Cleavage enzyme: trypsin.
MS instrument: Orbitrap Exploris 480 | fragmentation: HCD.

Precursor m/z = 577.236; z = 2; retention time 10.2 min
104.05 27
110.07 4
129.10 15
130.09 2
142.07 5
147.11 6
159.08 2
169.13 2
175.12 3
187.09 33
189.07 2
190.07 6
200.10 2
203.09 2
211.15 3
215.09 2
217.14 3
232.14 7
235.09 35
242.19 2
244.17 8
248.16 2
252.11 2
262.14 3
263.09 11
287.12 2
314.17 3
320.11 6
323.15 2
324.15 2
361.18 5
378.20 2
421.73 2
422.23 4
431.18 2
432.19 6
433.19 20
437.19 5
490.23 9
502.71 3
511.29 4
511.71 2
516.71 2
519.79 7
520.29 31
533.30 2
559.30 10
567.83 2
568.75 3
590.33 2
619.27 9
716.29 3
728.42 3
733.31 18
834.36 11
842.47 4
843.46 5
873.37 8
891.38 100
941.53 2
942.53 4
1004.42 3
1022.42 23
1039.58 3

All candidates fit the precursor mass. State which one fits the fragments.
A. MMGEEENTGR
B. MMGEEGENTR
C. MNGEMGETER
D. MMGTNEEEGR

The answer is D.

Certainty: 0.99
Peak assignments: {"104.05": "imm(M)", "159.08": "int GT", "175.12": "y1", "189.07": "int MG", "232.14": "y2", "235.09": "a2", "263.09": "b2", "320.11": "b3", "361.18": "y3", "437.19": "y8-H2O(2+)", "490.23": "y4", "502.71": "y9-H2O(2+)", "619.27": "y5", "733.31": "y6", "834.36": "y7", "873.37": "y8-H2O", "891.38": "y8", "1004.42": "y9-H2O", "1022.42": "y9"}